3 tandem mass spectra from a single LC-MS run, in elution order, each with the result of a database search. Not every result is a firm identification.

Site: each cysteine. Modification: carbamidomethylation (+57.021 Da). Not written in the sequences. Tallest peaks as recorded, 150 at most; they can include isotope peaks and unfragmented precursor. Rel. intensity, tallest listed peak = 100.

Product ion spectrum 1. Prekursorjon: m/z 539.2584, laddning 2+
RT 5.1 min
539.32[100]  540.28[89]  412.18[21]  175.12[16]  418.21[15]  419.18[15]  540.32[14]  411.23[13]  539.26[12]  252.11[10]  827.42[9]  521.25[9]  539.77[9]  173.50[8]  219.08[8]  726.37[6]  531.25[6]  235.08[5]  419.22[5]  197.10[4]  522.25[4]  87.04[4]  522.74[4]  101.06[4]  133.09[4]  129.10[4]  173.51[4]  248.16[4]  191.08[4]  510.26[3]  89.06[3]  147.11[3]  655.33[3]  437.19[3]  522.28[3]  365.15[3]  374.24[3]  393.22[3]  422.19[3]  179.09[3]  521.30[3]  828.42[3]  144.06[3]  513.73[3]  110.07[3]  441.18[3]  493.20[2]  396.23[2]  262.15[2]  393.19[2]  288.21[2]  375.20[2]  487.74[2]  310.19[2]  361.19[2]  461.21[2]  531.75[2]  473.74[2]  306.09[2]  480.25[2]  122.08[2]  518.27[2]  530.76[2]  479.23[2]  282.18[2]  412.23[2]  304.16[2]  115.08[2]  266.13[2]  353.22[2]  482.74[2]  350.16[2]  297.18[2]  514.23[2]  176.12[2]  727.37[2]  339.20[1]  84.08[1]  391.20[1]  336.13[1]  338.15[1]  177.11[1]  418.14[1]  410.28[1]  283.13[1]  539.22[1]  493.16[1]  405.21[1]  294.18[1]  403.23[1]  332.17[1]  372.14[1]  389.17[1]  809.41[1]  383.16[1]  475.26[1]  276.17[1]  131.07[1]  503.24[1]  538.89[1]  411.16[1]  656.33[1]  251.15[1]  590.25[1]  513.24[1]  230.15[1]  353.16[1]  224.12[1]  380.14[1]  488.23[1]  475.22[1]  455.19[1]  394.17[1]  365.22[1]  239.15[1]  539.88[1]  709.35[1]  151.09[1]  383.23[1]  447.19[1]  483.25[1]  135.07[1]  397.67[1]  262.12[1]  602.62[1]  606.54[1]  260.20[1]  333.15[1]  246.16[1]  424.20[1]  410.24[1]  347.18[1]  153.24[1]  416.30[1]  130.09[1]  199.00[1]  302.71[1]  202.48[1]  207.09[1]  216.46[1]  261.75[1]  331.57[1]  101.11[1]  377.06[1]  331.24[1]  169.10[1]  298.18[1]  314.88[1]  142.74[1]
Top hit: KMDLDNGER (65%)
Fragment assignments: 175.12: y1, 539.26: precursor^2, 539.77: precursor^2 13C, 361.19: y3, 304.16: y2, 350.16: b6-18^2, 176.12: y1 13C, 84.08: imm K-17, 475.22: y4, 101.11: a1

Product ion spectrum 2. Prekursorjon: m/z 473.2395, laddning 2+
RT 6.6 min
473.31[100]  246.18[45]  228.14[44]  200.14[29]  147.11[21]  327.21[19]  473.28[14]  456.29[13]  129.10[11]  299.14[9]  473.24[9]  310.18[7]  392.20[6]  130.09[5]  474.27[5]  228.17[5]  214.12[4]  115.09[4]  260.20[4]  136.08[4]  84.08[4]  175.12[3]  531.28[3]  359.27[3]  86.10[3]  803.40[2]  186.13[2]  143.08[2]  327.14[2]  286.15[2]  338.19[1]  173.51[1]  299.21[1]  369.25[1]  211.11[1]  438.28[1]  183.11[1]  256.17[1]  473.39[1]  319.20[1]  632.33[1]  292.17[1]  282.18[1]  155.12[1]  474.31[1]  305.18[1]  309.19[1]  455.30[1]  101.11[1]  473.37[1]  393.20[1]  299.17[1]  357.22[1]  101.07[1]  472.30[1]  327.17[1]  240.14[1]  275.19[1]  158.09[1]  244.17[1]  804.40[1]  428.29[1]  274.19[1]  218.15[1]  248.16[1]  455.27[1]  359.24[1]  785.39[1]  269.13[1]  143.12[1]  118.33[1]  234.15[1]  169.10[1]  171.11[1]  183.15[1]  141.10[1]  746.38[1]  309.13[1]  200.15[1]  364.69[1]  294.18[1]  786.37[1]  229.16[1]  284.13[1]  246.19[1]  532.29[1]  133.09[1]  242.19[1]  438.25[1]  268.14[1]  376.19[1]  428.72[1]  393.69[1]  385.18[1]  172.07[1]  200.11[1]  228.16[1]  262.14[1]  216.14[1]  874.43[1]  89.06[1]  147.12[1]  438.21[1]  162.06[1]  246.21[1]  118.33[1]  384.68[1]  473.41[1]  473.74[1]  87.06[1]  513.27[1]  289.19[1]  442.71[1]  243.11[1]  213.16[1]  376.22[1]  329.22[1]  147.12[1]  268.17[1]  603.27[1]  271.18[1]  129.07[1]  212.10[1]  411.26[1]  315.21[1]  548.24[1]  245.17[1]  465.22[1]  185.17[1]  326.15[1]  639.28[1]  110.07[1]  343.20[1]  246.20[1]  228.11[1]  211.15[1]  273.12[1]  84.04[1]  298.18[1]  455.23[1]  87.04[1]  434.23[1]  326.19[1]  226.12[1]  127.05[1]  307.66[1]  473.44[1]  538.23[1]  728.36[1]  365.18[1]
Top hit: AAGNTPDATK (90%)
Fragment assignments: 147.11: y1, 129.10: y1-18, 130.09: y1-17, 115.09: a2, 84.08: imm K-17, 531.28: y5, 803.40: y8, 143.08: b2, 319.20: y3, 632.33: y6, 101.11: imm K, 804.40: y8 13C, 248.16: y2, 785.39: y8-18, 746.38: y7, 364.69: y7-18^2, 786.37: y8-17, 532.29: y5 13C, 428.72: y9-18^2, 393.69: y8-17^2, 200.11: b3, 874.43: y9, 87.06: imm N, 513.27: y5-18, 434.23: y4, 307.66: y6-18^2, 728.36: y7-18, 365.18: y7-17^2

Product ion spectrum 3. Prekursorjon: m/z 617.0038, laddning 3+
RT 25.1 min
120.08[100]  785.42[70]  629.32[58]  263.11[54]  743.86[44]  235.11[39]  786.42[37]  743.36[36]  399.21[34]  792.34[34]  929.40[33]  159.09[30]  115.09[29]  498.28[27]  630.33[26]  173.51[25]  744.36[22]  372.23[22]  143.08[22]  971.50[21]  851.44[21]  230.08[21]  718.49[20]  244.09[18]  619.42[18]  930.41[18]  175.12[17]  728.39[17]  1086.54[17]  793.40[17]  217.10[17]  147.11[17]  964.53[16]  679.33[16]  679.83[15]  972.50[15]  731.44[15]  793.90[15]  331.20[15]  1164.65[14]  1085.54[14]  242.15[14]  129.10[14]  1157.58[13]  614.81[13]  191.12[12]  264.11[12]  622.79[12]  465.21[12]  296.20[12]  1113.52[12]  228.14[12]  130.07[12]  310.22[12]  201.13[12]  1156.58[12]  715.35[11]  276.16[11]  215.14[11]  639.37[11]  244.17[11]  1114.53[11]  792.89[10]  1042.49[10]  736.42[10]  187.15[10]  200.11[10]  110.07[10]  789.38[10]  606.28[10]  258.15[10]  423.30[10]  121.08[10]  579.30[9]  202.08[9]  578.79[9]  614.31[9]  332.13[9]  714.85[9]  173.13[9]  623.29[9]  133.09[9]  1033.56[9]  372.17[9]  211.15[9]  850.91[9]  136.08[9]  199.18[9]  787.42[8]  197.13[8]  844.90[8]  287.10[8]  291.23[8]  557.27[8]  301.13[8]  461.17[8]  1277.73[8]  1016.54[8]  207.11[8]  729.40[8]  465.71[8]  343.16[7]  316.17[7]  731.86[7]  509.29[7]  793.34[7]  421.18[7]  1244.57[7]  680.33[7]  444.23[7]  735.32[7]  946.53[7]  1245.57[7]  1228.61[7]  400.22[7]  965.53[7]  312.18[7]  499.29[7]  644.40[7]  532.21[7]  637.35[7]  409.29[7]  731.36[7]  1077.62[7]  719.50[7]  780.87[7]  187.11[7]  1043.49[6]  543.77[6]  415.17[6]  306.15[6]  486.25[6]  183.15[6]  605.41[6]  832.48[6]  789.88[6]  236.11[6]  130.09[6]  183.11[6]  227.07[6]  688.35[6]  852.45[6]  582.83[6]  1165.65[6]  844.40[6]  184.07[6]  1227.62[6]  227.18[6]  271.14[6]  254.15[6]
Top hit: NDGATILSLLDVQHPAGK (90%)
Fragment assignments: 372.23: y4, 851.44: y8, 230.08: b2, 147.11: y1, 964.53: y9, 1164.65: y11, 129.10: y1-18, 639.37: y12^2, 736.42: y7, 110.07: imm H, 258.15: y3-17, 202.08: a2, 287.10: b3, 1277.73: y12, 509.29: y5, 965.53: y9 13C, 637.35: y6, 1077.62: y10, 187.11: y2-17, 130.09: y1-17, 852.45: y8 13C, 582.83: y11^2, 1165.65: y11 13C

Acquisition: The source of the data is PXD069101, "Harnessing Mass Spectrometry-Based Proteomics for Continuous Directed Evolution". Derived from Saccharomyces cerevisiae. The enzyme used for digestion was trypsin. Fragmentation: HCD.